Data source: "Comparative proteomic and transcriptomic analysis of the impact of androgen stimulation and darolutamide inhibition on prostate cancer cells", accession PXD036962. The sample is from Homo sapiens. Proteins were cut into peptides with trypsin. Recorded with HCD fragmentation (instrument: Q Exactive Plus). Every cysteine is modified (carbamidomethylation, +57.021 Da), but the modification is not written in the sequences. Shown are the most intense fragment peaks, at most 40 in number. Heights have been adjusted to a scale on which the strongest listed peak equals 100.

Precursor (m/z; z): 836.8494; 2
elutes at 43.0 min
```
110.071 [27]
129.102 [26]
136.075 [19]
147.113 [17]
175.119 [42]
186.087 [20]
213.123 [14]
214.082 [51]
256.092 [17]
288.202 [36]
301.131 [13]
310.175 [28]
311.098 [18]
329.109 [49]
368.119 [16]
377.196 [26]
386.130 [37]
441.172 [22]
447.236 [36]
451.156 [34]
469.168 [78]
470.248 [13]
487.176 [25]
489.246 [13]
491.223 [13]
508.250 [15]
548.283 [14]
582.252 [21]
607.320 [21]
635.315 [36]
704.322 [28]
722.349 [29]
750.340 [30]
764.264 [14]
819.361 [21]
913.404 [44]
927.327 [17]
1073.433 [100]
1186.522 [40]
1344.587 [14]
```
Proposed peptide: (+27.99)-NADGTICYDSTHYK - 85%
PTMs: formylation on the N-terminus
Monoisotopic mass: 1671.6835 Da
Matched intensity: 69%
Bond coverage: 12 of 13
Precursor neutral mass: 1671.684 Da
Annotation: y(1)+ (147.113), y(2)+ (310.175), y(3)+ (447.236), y(4)+ (548.283), y(5)+ (635.315), y(6)+ (750.340), y(7)+ (913.404), y(8)+ (1073.433), y(9)+ (1186.522), y(11)+ (1344.587), b(2)+ (214.082), b(3)+ (329.109), b(4)+ (386.130), b(5)+ (487.176), y(1)-H2O+ (129.102), b(3)-H2O+ (311.098), b(4)-H2O+ (368.119), b(5)-H2O+ (469.168), b(6)-H2O+ (582.252), a(2)+ (186.087), HY internal (301.131), DSTH internal (441.172), imm(H) (110.071), imm(Y) (136.075)